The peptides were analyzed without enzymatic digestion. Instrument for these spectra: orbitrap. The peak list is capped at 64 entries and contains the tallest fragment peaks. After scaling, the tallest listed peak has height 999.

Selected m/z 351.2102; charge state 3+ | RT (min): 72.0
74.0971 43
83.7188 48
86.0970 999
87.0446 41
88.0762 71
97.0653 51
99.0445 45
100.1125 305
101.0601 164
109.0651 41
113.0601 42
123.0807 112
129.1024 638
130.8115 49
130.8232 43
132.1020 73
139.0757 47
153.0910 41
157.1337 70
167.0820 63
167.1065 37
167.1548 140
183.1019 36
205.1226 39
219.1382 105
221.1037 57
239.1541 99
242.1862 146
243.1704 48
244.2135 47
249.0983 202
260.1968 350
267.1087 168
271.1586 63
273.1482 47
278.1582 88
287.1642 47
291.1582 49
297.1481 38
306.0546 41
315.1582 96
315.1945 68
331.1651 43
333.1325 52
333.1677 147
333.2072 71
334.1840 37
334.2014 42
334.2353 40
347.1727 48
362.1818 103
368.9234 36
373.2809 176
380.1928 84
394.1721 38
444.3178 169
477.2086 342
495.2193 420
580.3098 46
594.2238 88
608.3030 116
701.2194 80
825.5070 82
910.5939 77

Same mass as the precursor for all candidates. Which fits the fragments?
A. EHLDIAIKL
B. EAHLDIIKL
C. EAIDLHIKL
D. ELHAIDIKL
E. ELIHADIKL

Candidate A: EHLDIAIKL. Match counts for b and y ions: 8 for A, 3 for B, 3 for C, 4 for D and 3 for E.

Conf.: high
Fragment ions: 86.0970 imm. L/I; 132.1020 y1; 242.1862 y2-H2O; 243.1704 y2-NH3; 249.0983 b2-H2O; 260.1968 y2; 267.1087 b2; 331.1651 b6-H2O++; 362.1818 b3-H2O; 373.2809 y3; 380.1928 b3; 444.3178 y4; 477.2086 b4-H2O; 495.2193 b4; 580.3098 a5; 608.3030 b5